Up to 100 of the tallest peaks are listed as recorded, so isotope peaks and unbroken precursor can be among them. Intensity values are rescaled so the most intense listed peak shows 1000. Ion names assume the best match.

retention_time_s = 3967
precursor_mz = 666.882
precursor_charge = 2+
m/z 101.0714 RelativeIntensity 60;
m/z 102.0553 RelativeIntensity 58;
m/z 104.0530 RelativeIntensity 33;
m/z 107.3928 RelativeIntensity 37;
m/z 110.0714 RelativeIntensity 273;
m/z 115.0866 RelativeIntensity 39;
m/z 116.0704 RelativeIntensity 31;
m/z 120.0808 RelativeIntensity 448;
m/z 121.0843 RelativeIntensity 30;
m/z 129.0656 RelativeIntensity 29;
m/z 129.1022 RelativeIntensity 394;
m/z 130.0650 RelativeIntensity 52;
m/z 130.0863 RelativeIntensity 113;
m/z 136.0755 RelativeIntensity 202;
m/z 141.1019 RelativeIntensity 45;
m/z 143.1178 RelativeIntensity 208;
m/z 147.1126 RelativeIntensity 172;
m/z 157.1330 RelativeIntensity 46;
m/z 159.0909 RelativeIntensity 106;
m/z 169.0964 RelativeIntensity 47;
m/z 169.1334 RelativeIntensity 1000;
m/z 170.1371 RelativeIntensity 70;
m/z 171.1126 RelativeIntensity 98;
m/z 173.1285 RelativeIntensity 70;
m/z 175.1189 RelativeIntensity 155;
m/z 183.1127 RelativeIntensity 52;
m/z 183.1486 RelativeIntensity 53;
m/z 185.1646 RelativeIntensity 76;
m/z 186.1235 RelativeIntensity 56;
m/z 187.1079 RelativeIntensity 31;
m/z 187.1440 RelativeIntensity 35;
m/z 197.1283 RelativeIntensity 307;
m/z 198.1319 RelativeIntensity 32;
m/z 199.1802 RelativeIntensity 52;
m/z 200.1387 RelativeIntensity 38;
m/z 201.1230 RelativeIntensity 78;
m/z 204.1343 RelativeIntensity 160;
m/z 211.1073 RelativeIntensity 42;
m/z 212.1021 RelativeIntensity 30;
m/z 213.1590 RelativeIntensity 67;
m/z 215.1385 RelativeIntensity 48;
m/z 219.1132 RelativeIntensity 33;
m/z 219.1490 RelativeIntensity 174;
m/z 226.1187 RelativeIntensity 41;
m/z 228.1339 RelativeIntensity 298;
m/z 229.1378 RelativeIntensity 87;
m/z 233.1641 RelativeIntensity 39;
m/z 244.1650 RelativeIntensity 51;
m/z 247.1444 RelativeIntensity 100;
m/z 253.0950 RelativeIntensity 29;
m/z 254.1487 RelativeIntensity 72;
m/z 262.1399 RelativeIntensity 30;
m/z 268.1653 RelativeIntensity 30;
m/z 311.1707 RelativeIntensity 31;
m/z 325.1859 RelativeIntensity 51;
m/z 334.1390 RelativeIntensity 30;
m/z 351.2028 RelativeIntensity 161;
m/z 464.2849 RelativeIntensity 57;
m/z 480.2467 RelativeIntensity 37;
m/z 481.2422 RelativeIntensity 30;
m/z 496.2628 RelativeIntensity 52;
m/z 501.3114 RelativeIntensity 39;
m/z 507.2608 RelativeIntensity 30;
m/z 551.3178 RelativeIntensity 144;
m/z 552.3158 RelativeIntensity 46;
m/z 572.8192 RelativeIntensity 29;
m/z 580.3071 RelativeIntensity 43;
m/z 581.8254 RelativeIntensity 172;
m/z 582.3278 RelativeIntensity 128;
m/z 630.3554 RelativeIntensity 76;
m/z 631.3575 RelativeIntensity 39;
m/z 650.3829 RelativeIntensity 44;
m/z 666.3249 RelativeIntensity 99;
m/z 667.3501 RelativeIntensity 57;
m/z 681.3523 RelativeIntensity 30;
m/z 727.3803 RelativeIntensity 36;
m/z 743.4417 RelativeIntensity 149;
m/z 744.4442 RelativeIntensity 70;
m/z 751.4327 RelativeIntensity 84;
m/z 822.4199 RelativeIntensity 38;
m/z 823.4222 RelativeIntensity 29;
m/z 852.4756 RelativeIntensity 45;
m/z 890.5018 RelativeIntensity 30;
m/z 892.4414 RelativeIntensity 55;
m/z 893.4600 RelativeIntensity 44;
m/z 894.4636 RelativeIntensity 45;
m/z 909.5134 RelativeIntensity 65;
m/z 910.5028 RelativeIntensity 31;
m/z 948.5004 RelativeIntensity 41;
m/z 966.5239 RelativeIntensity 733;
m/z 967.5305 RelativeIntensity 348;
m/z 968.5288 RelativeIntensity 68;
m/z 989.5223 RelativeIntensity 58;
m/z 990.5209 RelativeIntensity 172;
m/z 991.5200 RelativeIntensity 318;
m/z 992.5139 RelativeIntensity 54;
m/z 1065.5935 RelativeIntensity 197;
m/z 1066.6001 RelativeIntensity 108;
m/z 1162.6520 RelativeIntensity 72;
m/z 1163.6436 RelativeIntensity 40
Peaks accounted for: 147.1126 -> y1+ | 204.1343 -> y2+ | 351.2028 -> y3+ | 464.2849 -> y4+ | 551.3178 -> y5+ | 650.3829 -> y6+ | 751.4327 -> y7+ | 852.4756 -> y8+ | 966.5239 -> y10+ | 1065.5935 -> y11+ | 1162.6520 -> y12+ | 581.8254 -> y12++ | 171.1126 -> b2+ | 268.1653 -> b3+ | 129.1022 -> y1-H2O+ | 130.0863 -> y1-NH3+ | 186.1235 -> y2-H2O+ | 187.1079 -> y2-NH3+ | 572.8192 -> y12-H2O++ | 143.1178 -> a2+ | 254.1487 -> int(PVG) | 311.1707 -> int(PVGG) | 120.0808 -> Imm-F | 121.0843 -> Imm-F M+1 | 552.3158 -> y5+ M+1 | 582.3278 -> y12++ M+1 | 967.5305 -> y10+ M+1 | 968.5288 -> y10+ M+2 | 1066.6001 -> y11+ M+1
Peptide: AVPVGGTTVSLFGK (confidence 0.99)
Share of listed intensity explained: 41%
Backbone bonds with an ion: 11 of 13
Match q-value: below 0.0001
Measured neutral mass: 1331.749 Da
Residues the ladder does not order: A1-V2

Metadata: Taxonomy: Homo sapiens. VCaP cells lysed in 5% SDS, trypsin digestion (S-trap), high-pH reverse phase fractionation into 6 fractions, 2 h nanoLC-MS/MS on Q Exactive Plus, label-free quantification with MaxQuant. Protease: trypsin. The instrument was Q Exactive Plus, and the fragmentation method was HCD.